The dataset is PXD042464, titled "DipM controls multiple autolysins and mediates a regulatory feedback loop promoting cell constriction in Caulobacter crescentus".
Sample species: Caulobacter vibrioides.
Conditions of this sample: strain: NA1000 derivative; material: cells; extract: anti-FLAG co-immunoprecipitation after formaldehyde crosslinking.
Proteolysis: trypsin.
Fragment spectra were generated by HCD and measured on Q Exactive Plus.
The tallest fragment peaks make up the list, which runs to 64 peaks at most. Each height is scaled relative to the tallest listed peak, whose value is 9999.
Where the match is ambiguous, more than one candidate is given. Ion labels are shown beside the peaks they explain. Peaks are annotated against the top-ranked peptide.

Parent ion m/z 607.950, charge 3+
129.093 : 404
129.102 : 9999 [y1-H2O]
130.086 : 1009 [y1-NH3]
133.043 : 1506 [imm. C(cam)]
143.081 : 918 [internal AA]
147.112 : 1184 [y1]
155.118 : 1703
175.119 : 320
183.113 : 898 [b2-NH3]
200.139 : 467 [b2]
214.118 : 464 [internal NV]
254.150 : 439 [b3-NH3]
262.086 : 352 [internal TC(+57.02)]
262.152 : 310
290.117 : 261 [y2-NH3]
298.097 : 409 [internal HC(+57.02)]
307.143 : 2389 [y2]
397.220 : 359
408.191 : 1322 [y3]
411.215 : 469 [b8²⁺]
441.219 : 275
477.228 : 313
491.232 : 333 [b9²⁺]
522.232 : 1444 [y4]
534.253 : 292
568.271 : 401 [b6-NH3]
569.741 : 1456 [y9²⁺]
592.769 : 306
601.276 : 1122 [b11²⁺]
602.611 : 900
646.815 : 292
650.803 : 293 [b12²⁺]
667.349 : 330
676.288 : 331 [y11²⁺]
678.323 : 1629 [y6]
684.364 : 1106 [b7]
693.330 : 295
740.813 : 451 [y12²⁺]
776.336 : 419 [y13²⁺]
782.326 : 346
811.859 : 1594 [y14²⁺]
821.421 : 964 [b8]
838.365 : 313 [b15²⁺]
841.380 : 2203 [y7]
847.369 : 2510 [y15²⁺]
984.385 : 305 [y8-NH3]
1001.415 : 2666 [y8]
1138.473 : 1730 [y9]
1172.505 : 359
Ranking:
* KAAAENVHC(+57.02)YGVNTC(+57.02)K, probability 0.99
Chemical formula: C75H120N24O25S2; Theoretical neutral mass: 1820.8298 Da; Cleavages seen: 14 of 15; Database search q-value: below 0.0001; Protein: Silver efflux pump (CCNA_03001, A0A0H3CDN1)